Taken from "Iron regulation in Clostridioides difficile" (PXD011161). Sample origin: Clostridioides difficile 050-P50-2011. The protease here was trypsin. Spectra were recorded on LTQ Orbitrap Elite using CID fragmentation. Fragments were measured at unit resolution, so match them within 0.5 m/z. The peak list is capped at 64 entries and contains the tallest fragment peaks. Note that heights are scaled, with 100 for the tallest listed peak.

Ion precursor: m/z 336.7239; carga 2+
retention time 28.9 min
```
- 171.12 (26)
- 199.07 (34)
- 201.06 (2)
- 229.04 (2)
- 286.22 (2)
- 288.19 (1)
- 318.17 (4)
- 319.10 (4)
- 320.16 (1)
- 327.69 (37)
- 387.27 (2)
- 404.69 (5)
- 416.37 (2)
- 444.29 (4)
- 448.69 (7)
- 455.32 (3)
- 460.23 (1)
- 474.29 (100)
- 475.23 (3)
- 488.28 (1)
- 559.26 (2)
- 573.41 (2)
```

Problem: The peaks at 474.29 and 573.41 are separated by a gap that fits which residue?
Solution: The interval measures 99.12 and matches valine (V), residue mass 99.07.

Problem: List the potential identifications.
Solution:
- VVGAKAK - 95%

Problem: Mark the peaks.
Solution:
- a2, 171.12
- b2, 199.07
- parent-H2O 2+, 327.69
- b5, 455.32
- y5, 474.29
- y5 isotope, 475.23
- y6, 573.41

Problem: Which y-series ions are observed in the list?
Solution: y5 and y6.